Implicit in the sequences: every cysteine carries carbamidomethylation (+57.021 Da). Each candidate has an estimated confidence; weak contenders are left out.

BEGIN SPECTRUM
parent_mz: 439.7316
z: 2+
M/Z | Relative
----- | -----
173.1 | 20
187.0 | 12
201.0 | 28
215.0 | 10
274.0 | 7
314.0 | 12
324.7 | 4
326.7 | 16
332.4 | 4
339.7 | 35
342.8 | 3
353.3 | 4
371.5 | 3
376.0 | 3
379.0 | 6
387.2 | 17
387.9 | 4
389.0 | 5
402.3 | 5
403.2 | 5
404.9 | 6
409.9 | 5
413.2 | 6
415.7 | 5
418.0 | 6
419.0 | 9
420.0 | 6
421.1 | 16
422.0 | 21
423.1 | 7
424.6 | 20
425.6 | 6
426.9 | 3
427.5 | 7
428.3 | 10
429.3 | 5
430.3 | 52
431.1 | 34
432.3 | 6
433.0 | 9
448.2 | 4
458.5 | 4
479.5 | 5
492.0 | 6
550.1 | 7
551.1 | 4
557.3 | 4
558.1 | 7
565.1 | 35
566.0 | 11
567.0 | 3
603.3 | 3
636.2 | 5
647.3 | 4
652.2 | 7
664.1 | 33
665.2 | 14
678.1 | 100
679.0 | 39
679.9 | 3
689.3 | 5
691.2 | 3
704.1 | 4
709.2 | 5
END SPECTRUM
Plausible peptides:
1) TVIWM[Oxidation]GR: 99%
Error: +0.7 ppm
Matched intensity: 47%
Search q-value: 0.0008
From protein: Tr-type G domain-containing protein (KP509_25G007600, A0A8T2RPT8)
Species: Ceratopteris richardii
Observed mass: 877.449 Da
Annotated peaks: 379.0 = y_3; 565.1 = y_4; 678.1 = y_5; 339.7 = y_5^2+; 201.0 = b_2; 314.0 = b_3; 647.3 = b_5; 704.1 = b_6; 215.0 = y_2-17; 173.1 = a_2; 430.3 = parent-18^2+; 566.0 = y_4 M+1; 679.0 = y_5 M+1

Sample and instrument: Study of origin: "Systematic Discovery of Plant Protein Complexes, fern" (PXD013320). The sample comes from Ceratopteris richardii. Sample conditions: run type: fraction series; material: frond extract; extract: native extract, size exclusion chromatography. The peptides come from proteins digested with trypsin. Instrument = Orbitrap Fusion. Fragment masses are of low resolution, good to about 0.5 m/z.